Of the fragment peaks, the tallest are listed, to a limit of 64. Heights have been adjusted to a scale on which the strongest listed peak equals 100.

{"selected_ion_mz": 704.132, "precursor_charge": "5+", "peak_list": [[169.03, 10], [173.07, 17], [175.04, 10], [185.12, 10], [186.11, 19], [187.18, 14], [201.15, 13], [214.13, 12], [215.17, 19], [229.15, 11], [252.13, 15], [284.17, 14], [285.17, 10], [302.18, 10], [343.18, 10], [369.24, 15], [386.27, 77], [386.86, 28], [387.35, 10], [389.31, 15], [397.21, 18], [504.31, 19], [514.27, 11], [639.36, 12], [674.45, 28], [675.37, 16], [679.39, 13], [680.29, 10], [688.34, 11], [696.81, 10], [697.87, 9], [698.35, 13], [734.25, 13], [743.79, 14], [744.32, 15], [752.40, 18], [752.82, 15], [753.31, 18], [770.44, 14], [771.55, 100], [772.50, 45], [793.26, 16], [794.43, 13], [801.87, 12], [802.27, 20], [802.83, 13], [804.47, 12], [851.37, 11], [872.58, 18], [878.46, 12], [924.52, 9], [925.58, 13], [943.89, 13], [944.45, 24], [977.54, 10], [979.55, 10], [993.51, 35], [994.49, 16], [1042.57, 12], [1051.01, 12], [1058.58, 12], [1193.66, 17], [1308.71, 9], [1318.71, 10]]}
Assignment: NHEEEMKEFSNQVVGQVNVEMDATPGIDLTR
Conf.: 99%
Chemical formula: C147H234N42O54S2
Backbone bonds with an ion: 17 of 30
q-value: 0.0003
Protein: Keratin, type I cytoskeletal 13 (KRT13, P13646)
Residues: 242-272
Observed mass: 3515.624 Da
Explained peaks:
175.04	y1
389.31	y3
504.31	y4
674.45	y6
771.55	y7
872.58	y8
1058.58	y10
1318.71	y12
252.13	b2
639.36	b5
770.44	b6
514.27	b8++
688.34	b11++
801.87	b13++
851.37	b14++
943.89	b16++
993.51	b17++
925.58	y9-H2O
752.40	b12++ or b6-H2O
675.37	y6 13C
772.50	y7 13C

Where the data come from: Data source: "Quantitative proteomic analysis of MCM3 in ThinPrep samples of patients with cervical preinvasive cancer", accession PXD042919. Source organism: Homo sapiens. Pilot clinical proteomics study testing whether proteins measured in residual ThinPrep cervical cytology samples (notably MCM3 and EVPL) can discriminate women with no lesion (NILM), ASC-US and low-grade lesion or worse (≥LSIL). These runs are the label-free DDA shotgun analyses of individual patient ThinPrep samples, measured in monthly batches on two Orbitrap instruments; targeted PRM was used for quantification. Experimental condition: material: cervical cytology cells (ThinPrep liquid-based sample); method: Orbitrap Fusion, DDA. Digest: trypsin. The fragment scans are low resolution (about ±0.5 m/z).